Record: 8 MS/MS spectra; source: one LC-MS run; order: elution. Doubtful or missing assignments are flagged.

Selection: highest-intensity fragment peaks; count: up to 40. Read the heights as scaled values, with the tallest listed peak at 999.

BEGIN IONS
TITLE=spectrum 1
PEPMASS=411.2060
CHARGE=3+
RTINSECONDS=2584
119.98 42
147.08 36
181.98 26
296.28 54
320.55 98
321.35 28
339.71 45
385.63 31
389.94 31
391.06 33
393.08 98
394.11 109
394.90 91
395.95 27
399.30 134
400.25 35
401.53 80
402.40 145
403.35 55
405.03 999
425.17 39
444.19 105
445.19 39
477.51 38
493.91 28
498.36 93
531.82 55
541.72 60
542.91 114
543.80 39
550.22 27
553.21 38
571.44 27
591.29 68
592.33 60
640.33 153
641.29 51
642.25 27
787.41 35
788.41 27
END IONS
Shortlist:
1. KSPMFSQFMK selected as M+1: 0.99
Calculated monoisotopic mass: 1229.5937 Da | Bond coverage: 5 of 9 | Observed mass: 1230.596 Da (M+1 peak)
Fragment annotation: imm(F) at 119.98, y1 at 147.08, y5 2+ at 320.55, b6 2+ at 339.71, y6 2+ at 394.11, prec-H2O 3+ at 405.03, y3 at 425.17, b4 at 444.19, b4 M+1 at 445.19, b9 2+ or y9-H2O 2+ at 542.91, y4 at 553.21, b5 at 591.29, y5 at 640.33, y5 M+1 at 641.29, y6 at 787.41

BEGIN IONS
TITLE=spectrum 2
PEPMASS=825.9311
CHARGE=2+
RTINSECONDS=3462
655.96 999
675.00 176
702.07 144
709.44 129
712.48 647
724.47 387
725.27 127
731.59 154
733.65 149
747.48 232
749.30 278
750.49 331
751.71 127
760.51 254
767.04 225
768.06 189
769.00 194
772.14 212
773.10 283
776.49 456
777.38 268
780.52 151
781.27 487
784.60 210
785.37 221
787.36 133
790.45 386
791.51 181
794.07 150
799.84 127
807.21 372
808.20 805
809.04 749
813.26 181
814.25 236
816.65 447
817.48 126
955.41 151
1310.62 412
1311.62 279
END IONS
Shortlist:
1. ILLPDGSYGTYPTPR selected as M+1: 0.35
Observed mass: 1649.848 Da (M+1 peak)
Fragment annotation: y12 2+ at 655.96, y13 2+ at 712.48, y14 2+ at 769.00, prec-H2O 2+ at 816.65, y12 at 1310.62, y12 M+1 at 1311.62

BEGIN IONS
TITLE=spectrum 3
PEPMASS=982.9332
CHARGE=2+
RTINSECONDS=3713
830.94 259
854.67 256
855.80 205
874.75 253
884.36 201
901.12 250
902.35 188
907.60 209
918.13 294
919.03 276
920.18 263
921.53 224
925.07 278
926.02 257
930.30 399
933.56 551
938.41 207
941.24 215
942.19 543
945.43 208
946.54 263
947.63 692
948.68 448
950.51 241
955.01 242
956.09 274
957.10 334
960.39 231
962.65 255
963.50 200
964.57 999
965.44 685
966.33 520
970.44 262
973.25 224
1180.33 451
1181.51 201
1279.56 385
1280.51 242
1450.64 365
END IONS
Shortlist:
1. EGGGTIGIVDYTNYDDM(+15.99)K selected as M+1: 0.25
2. EGGGTLGIVDYTNYDDM(+15.99)K selected as M+1: 0.25
Leucine and isoleucine cannot be told apart here.
Observed mass: 1963.852 Da (M+1 peak)
Fragment annotation for the first candidate: y7-H2O at 884.36, y17 2+ at 918.13, prec-H2O 2+ at 973.25, y9 at 1180.33, y9 M+1 at 1181.51, y10 at 1279.56, y10 M+1 at 1280.51

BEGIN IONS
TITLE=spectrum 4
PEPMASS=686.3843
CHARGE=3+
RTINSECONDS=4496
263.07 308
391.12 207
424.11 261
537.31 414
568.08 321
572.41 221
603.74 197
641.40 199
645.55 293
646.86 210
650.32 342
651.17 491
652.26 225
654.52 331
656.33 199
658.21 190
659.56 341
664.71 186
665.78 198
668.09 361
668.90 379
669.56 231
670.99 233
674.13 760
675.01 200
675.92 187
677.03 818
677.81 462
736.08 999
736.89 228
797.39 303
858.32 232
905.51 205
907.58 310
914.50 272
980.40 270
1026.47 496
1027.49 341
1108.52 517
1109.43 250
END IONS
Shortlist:
1. EIETLYSKPVVFYLLNK selected as M+1: 0.55
Observed mass: 2056.131 Da (M+1 peak)
Fragment annotation: y11-H2O 2+ at 645.55, y5 at 650.32, y11 2+ at 654.52, y12 2+ at 736.08, y6 at 797.39, y15 2+ at 907.58

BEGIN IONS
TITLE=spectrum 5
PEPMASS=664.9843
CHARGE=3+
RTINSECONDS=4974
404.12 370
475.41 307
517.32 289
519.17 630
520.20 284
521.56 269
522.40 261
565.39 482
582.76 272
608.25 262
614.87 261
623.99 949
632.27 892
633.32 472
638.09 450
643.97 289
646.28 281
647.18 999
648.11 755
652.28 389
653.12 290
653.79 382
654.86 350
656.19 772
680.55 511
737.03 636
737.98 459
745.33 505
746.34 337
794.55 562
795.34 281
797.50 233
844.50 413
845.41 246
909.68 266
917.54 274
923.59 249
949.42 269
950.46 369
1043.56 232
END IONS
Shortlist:
1. TGGYTTANYIWDMLQTR selected as M+2: 0.90
Calculated monoisotopic mass: 1989.9255 Da | Bond coverage: 5 of 16 | Observed mass: 1991.931 Da (M+2 peak)
Fragment annotation: y3 at 404.12, y7 2+ at 475.41, y4 at 517.32, b10 2+ at 521.56, b11 2+ at 614.87, b7 at 652.28, b14 2+ at 794.55, y7 at 949.42

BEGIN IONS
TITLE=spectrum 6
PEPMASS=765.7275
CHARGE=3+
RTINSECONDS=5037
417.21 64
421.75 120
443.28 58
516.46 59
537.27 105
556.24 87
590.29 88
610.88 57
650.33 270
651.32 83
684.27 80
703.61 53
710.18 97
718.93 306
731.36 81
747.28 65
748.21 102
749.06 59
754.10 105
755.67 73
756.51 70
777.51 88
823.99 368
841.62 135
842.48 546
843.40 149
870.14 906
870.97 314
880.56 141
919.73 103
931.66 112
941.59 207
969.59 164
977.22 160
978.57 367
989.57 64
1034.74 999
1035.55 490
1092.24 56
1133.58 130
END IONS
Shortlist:
1. ILDDVGGAFGMGAVGGSVFHFLK selected as M+1: 0.90
Calculated monoisotopic mass: 2293.1565 Da | Bond coverage: 7 of 22 | Observed mass: 2294.161 Da (M+1 peak)
Fragment annotation: b5 at 556.24, y15 2+ at 777.51, y17 2+ at 841.62, y18 2+ at 870.14, y19 2+ at 919.73, y20 2+ at 977.22, y21 2+ at 1034.74, b12 at 1133.58

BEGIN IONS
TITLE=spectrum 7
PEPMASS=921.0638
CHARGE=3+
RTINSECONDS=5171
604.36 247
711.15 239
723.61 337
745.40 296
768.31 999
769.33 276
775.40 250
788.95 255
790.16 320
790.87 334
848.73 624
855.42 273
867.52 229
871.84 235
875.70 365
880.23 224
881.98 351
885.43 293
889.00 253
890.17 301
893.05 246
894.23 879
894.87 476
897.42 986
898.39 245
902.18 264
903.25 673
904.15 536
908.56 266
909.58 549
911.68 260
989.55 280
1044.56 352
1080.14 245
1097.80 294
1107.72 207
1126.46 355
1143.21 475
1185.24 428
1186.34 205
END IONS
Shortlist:
1. TESSAPIFNMEDIEEGIEGYEDER selected as M+1: 0.60
Observed mass: 2760.170 Da (M+1 peak)
Fragment annotation: y5 at 711.15, y6 at 768.31, y6 M+1 at 769.33, b16 2+ at 875.70, y7-NH3 at 880.23, y7 at 897.42, y7 M+1 at 898.39, y19 2+ at 1143.21

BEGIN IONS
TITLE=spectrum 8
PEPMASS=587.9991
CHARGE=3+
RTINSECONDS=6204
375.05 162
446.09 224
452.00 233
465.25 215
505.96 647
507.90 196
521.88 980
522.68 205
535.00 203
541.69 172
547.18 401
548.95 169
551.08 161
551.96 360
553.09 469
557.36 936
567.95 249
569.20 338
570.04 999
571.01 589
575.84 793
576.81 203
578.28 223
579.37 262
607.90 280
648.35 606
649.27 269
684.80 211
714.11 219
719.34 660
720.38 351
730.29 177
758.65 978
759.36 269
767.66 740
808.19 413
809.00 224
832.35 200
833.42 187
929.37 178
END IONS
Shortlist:
1. NLFELIQAIATTEGLK selected as M+1: 0.99
Calculated monoisotopic mass: 1759.9720 Da | Bond coverage: 9 of 15 | Observed mass: 1760.975 Da (M+1 peak)
Fragment annotation: b3 at 375.05, y4 at 446.09, b8 2+ at 465.25, b9 2+ at 521.88, y5 at 547.18, b10 2+ at 557.36, b11 2+ at 607.90, y6 at 648.35, y6 M+1 at 649.27, y7 at 719.34, y7 M+1 at 720.38, b6 at 730.29, y14 2+ at 767.66, b15 2+ at 808.19, y8 at 832.35, b8 at 929.37

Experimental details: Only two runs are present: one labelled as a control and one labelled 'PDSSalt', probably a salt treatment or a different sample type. Enzyme used for proteolysis: trypsin. The data were collected using CID fragmentation. The fragment scans are low resolution (about ±0.5 m/z).